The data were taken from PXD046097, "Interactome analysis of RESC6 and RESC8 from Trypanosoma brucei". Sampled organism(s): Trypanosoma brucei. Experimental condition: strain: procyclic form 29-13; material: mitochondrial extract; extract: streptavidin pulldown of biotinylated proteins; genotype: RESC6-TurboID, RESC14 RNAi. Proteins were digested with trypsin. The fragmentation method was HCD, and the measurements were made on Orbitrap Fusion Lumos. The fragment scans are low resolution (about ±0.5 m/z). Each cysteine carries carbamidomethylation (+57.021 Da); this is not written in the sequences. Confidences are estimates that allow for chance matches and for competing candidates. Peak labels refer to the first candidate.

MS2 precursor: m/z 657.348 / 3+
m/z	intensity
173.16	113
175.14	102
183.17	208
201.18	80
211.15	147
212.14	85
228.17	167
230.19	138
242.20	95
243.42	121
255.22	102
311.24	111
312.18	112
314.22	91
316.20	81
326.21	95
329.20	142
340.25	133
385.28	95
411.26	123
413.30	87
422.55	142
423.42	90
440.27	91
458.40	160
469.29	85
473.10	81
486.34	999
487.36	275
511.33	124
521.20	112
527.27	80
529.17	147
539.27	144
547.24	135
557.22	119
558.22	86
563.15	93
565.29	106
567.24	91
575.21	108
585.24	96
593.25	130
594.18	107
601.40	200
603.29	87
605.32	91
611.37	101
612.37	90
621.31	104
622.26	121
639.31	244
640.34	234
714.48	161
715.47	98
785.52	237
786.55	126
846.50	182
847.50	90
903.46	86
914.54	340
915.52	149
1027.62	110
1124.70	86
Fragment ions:
y1: 175.14
y4: 486.34
y5: 601.40
y6: 714.48
y7: 785.52
y8: 914.54
y9: 1027.62
y10: 1124.70
y10²⁺: 563.15
b2: 242.20
b7: 846.50
b9²⁺: 529.17
y4-NH3: 469.29
y4+i: 487.36
y6+i: 715.47
y7+i: 786.55
b7+i: 847.50
y8+i: 915.52
Suggested sequence: IQM[Oxidation]KDDVPLEALDPLTR (0.99)
PTMs: oxidation on M3 | Theoretical neutral mass: 1969.0190 Da